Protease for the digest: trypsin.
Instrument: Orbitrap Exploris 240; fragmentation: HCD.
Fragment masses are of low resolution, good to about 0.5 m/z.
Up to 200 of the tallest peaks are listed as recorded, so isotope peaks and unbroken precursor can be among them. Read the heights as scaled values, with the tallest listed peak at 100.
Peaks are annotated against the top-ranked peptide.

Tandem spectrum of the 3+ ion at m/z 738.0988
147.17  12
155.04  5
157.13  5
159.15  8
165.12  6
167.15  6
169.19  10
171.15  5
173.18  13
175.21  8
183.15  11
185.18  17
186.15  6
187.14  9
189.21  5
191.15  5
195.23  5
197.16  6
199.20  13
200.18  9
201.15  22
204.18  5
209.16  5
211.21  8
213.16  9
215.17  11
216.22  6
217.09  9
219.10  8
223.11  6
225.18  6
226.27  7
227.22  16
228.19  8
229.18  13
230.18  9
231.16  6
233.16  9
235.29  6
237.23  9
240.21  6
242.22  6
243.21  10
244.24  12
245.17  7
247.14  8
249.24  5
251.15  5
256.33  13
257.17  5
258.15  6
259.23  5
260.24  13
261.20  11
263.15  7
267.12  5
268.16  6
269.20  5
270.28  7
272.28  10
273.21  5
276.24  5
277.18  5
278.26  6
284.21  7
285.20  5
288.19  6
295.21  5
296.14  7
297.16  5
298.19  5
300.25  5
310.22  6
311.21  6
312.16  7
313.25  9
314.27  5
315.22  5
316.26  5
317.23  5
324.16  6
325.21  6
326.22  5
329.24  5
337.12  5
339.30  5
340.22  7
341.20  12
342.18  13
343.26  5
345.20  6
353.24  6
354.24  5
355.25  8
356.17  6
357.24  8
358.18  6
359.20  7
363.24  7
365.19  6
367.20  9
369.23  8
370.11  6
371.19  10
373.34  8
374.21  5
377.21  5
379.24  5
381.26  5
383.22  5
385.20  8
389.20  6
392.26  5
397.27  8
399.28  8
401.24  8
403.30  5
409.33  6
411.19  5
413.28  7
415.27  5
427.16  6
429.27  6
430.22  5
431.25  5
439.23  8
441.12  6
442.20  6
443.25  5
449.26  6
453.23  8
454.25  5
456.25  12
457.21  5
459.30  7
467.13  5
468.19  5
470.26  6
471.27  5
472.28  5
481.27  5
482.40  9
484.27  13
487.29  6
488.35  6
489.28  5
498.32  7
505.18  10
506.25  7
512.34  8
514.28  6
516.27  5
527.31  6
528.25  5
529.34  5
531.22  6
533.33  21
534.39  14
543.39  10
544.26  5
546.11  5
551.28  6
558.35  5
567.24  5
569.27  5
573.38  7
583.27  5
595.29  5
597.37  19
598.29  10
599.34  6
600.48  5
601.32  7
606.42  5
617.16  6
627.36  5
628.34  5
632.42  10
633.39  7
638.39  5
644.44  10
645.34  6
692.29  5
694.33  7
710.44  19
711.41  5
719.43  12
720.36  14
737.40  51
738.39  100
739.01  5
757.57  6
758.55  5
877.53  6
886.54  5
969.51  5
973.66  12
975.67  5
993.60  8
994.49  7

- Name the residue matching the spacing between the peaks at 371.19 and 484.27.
  It works out to 113.08, which fits leucine or isoleucine (L/I) (residue mass 113.08).

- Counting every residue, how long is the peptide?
  It has 21 residues.

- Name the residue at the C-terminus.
  The residue is lysine (K).

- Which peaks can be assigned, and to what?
  147.17 (y1) | 185.18 (a2) | 213.16 (b2) | 242.22 (y2-18) | 260.24 (y2) | 371.19 (b4) | 373.34 (y3) | 484.27 (b5) | 543.39 (y5) | 544.26 (y5 iso1) | 597.37 (b6) | 598.29 (b6 iso1) | 644.44 (y6) | 710.44 (b7) | 711.41 (b7 iso1) | 757.57 (y7) | 886.54 (y8) | 973.66 (y9) | 993.60 (b10)

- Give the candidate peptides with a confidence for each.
  DPTGIIIPSVFVSEITGLIIK
Match probability: 0.99
Not ruled out: none found

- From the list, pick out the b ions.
  b2, b4, b5, b6, b7 and b10.

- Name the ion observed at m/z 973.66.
  m/z 973.66, ion y9, the last 9 residues (SEITGLIIK), charge 1+.